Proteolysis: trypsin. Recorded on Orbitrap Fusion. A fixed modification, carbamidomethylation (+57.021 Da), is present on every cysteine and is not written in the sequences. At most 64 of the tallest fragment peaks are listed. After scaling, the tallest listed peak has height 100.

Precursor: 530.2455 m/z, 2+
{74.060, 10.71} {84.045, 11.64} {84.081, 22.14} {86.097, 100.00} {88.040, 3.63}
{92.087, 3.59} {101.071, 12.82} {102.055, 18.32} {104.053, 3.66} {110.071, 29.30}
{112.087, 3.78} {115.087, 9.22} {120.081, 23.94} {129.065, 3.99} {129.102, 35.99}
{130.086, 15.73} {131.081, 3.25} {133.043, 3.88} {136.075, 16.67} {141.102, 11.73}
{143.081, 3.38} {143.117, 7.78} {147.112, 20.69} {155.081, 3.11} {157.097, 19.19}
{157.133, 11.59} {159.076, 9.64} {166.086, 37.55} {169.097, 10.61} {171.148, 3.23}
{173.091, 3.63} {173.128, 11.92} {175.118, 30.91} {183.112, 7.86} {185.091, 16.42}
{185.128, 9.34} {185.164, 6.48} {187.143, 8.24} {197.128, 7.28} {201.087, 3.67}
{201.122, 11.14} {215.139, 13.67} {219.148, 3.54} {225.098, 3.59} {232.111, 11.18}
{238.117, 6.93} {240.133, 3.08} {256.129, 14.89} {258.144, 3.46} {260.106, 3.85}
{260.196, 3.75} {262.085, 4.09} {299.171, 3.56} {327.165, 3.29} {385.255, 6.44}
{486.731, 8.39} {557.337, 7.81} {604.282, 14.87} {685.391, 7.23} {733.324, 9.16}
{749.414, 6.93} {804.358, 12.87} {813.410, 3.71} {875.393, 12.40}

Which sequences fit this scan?
SPAAEGEGWR, almost certain

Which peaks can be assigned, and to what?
{"y1": 175.118, "a2": 157.097, "immonium E": 102.055, "b2": 185.091, "b3": 256.129, "y5": 604.282, "y7": 804.358, "y8": 875.393, "immonium E-H2O": 84.045, "y6": 733.324, "y9++": 486.731, "b3-H2O": 238.117, "immonium R-NH3": 112.087, "a4": 299.171, "b4": 327.165}